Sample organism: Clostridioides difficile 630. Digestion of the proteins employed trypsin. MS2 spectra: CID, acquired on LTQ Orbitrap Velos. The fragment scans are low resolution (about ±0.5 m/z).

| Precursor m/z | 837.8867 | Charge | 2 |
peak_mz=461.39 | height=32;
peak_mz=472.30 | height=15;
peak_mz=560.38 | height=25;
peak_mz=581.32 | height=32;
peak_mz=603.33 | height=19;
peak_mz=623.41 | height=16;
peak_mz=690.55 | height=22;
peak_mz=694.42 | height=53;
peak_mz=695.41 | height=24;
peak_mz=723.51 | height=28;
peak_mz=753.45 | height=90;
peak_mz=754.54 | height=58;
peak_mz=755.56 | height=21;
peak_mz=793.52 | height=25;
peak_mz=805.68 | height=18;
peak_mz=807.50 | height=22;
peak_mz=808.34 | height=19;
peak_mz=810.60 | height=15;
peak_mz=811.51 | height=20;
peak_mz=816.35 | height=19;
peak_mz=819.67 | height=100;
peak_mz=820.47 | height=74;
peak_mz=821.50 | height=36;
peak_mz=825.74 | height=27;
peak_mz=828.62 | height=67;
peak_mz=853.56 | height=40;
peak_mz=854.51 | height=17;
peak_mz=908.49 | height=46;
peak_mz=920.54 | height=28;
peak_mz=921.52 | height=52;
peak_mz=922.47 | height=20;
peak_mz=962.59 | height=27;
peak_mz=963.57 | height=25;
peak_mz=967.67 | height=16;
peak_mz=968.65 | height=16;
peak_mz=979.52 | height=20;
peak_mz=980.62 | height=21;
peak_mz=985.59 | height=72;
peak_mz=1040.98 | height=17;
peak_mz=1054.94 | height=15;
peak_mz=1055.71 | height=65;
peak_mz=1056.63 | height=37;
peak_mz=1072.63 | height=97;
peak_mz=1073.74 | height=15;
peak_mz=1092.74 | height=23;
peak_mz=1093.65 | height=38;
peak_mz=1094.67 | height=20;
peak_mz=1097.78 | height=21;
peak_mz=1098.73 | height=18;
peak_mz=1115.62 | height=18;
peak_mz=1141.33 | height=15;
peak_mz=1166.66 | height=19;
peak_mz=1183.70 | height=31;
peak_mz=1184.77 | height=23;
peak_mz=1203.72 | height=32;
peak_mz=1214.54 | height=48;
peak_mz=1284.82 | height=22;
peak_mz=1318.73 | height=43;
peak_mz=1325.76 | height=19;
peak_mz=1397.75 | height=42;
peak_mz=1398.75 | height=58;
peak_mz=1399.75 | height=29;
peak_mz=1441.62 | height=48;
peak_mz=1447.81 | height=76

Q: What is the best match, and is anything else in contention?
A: NIEDMSFDYVNISK
Certainty: firm, 99%

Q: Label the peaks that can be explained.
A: y4 (461.39) | b4 (472.30) | y5 (560.38) | b5 (603.33) | y6 (723.51) | y8 (985.59) | y9 (1072.63) | y9 isotope (1073.74) | b9 (1115.62) | y10 (1203.72) | b10 (1214.54) | y11 (1318.73) | b12 (1441.62) | y12 (1447.81)

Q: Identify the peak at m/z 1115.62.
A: The m/z 1115.62 peak is b9, meaning the first 9 residues (NIEDMSFDY), charge 1+.

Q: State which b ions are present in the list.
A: b4, b5, b9, b10 and b12.

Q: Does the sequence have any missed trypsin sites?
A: No missed sites.